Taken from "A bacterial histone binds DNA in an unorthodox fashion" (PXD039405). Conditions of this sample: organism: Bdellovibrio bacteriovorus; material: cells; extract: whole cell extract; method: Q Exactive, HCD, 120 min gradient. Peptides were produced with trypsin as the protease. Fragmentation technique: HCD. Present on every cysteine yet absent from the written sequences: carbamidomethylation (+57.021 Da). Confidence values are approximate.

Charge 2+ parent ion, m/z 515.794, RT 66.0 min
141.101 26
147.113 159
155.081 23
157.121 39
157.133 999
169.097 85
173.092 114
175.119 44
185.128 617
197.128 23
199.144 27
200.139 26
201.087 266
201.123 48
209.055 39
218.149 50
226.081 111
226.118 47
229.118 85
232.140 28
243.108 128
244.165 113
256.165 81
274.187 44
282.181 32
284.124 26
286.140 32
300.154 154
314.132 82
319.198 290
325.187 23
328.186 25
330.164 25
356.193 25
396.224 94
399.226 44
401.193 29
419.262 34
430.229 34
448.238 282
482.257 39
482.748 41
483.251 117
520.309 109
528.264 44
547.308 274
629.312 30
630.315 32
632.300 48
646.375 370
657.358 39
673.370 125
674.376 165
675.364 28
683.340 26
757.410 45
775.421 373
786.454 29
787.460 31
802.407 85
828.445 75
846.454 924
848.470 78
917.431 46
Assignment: ALAEVVETAK - 99%
Mods: none | Calculated monoisotopic mass: 1029.5706 Da | Matched intensity: 71% | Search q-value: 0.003 | Source protein: Small ribosomal subunit protein uS17 (rpsQ, Q6MJ23) | Residues: 79-88 | Protein's organism: Bdellovibrio bacteriovorus | Stretches of unproven order: A1-L2
Fragment ions:
a2: 157.133
y8: 846.454
b2: 185.128
y7: 775.421
y6: 646.375
y3: 319.198
y4: 448.238
y5: 547.308
AE internal: 201.087
y1: 147.113
AEV internal: 300.154
TA internal: 173.092
EV internal: 229.118
b3: 256.165
y8-H2O: 828.445
y2: 218.149
y2-NH3: 201.123
y7-H2O: 757.410
AEVV internal: 399.226
y4-H2O: 430.229
VV internal: 199.144
y2-H2O: 200.139
VET internal: 330.164
EVV internal: 328.186
TA-H2O internal: 155.081